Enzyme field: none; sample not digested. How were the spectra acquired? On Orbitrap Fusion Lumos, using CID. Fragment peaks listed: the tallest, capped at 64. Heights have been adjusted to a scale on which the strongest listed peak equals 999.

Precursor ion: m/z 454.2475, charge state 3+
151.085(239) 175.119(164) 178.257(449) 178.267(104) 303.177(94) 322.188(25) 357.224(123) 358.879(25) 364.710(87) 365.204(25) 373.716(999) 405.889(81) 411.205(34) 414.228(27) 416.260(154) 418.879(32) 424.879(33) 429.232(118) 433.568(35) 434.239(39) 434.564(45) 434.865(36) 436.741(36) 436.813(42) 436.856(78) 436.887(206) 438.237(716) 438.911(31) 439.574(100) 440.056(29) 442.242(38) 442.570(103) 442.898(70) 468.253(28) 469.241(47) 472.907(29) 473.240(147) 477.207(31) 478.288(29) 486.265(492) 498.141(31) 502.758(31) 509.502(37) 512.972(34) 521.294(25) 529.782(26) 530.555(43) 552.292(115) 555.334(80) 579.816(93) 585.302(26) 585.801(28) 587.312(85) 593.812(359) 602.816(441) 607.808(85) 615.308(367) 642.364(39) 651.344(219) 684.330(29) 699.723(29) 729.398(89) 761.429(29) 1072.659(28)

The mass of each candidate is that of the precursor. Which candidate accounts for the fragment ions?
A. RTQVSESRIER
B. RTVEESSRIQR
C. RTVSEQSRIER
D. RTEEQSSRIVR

RTVEESSRIQR, option B. Ion matches (b and y): 4 for A, 14 for B, 6 for C and 4 for D.

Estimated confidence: very strong, 99%
Peaks accounted for:
y1: 175.12
y2: 303.18
b3: 357.22
y6-H2O++: 364.71
y6-NH3++: 365.20
y6++: 373.72
y3: 416.26
y7-H2O++: 429.23
y7++: 438.24
b4-H2O: 468.25
b4-NH3: 469.24
b8++: 473.24
b4: 486.27
y8++: 502.76
b9++: 529.78
y9++: 552.29
y4-NH3: 555.33
b10-NH3++: 585.30
b10-NH3++ 13C: 585.80
a5: 587.31
b10++: 593.81
y10++: 602.82
b5: 615.31
y5-NH3: 642.36
b6-H2O: 684.33
y6-NH3: 729.40